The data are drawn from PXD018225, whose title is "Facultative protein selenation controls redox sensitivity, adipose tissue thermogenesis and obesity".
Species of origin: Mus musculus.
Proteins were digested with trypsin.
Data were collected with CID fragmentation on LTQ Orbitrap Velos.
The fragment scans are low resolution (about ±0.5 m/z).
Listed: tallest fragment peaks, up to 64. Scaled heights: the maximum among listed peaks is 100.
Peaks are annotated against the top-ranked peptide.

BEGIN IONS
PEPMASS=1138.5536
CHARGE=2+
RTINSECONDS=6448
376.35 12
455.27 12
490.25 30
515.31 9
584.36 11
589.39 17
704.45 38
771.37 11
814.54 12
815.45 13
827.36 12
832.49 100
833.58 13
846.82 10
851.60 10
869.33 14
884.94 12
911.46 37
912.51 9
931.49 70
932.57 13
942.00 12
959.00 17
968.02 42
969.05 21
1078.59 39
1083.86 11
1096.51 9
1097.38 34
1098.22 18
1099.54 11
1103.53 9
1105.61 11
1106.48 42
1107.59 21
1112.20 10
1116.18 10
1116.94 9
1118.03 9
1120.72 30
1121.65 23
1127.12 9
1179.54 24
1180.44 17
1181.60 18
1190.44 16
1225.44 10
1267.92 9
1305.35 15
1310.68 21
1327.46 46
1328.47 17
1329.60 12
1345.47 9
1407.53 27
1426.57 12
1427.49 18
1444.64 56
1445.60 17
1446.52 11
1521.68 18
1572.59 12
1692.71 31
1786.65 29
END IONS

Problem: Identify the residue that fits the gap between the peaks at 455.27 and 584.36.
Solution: Observed difference: 129.09. Matching residue: glutamate (E). Residue mass: 129.04.

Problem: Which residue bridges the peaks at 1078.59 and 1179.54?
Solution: The match is threonine (T): gap 100.95, residue mass 101.05.

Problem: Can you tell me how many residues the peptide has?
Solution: Length: 16 residues.

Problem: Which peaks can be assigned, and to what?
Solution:
mz,ion
376.35,y1
455.27,b3
490.25,y2
584.36,b4
589.39,y3
704.45,y4
815.45,y5-17
832.49,y5
833.58,y5 13C
846.82,y12^2
869.33,b7
911.46,y13^2
931.49,y6
932.57,y6 13C
968.02,y14^2
1078.59,y7
1097.38,b8
1098.22,b8 13C
1179.54,y8
1327.46,b10-18
1345.47,b10
1407.53,y9
1426.57,b11-18
1427.49,b11-17
1444.64,b11
1445.60,b11 13C
1521.68,y10
1572.59,b12
1692.71,y12
1786.65,b14

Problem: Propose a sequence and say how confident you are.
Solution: C[Nethylmaleimide]ILEGNNC[Nethylmaleimide]TFVQDVNK[TMT6plex]
Match probability: 0.99

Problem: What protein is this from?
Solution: Poly(A) RNA polymerase, mitochondrial (Mtpap, Q9D0D3), residues 415 to 430.

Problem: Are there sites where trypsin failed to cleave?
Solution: No site was missed.

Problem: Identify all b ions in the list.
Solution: b3, b4, b7, b8, b10, b11, b12 and b14.

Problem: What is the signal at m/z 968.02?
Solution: You are looking at y14^2 at m/z 968.02, which corresponds to the last 14 residues (LEGNNCTFVQDVNK), charge 2+.